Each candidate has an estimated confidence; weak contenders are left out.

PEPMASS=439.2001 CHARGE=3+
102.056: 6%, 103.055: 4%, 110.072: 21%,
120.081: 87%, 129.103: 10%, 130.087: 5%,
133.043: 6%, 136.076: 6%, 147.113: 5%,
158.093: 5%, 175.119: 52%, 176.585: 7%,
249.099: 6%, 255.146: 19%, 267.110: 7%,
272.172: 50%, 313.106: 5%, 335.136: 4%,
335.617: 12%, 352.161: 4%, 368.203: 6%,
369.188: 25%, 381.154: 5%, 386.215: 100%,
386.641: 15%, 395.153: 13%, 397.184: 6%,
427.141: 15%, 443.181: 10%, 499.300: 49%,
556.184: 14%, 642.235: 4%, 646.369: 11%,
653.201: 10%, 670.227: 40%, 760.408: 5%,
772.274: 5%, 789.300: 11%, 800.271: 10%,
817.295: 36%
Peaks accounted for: 175.119 is y1 | 272.172 is y2 | 386.215 is y3 | 499.300 is y4 | 646.369 is y5 | 760.408 is y6 | 427.141 is b3 | 556.184 is b4 | 670.227 is b5 | 335.617 is b5^2+ | 817.295 is b6 | 158.093 is y1-NH3 | 255.146 is y2-NH3 | 368.203 is y3-H2O | 369.188 is y3-NH3 | 653.201 is b5-NH3 | 800.271 is b6-NH3 | 133.043 is a1 | 642.235 is a5 | 789.300 is a6 | 249.099 is int EH-H2O | 267.110 is int EH | 381.154 is int HEN | 102.056 is imm E | 110.072 is imm H | 120.081 is imm F
Candidates:
1) C[Carbamidomethyl]EHENFINPR - 0.99
Modifications: carbamidomethylation on C1
Elemental formula: C55H82N18O18S
Theoretical neutral mass: 1314.5775 Da
Error: +0.7 ppm
Bonds covered: 7 of 9
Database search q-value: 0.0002
Source protein: Gametocyte surface protein P230 (PFS230, P68874)
Taxon: Plasmodium falciparum
Neutral mass: 1314.578 Da

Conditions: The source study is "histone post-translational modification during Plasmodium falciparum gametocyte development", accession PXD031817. In terms of species, the sample is from Plasmodium falciparum 3D7. The study characterizes histone post-translational modifications in Plasmodium falciparum gametocytes across development. Histones were extracted from early (day 4, stage II), middle (day 8, stage III-IV) and late (day 12, stage V) gametocytes and analysed by mass spectrometry. Saponin-released gametocytes lysed in Triton buffer; histones acid-extracted (0.25 M HCl), TCA-precipitated, separated by SDS-PAGE, three gel slices digested with trypsin, chymotrypsin or elastase; NanoAcquity nanoLC coupled to Q Exactive Plus Orbitrap MS/MS. Conditions of this sample: strain: 3D7; material: gametocytes; extract: acid-extracted histones, in-gel digest. Proteolysis was carried out with trypsin. Spectra from Q Exactive Plus.